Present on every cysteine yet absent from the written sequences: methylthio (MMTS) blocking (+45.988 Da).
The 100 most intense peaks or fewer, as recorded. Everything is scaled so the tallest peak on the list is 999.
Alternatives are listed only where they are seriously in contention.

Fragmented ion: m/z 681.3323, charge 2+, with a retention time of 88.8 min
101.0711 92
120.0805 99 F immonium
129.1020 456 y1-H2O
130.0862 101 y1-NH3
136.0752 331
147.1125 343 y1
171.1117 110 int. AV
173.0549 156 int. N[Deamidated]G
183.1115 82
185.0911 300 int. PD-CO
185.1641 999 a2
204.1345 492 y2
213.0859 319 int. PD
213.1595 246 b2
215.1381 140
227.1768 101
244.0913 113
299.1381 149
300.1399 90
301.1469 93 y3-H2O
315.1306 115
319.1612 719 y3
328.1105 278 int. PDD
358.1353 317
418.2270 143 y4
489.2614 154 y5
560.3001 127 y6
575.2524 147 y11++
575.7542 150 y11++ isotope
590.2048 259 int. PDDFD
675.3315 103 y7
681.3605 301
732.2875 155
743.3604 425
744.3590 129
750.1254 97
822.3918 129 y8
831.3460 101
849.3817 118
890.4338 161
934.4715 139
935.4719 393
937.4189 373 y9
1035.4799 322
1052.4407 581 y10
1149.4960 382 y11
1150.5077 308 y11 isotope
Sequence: VIPDDFDAAVN[Deamidated]GK
Assignment confidence: 0.99
Precursor error: -0.7 ppm | Matched intensity: 66% | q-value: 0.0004 | From protein: Eukaryotic translation initiation factor 2 subunit beta (SUI3, P09064) | Residues: 24-36 | Order not fixed by the main ion series: V1-I2

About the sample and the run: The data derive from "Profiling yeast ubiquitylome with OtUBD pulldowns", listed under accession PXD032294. Species: Saccharomyces cerevisiae. Digestion enzyme: trypsin. Instrument used: Q Exactive.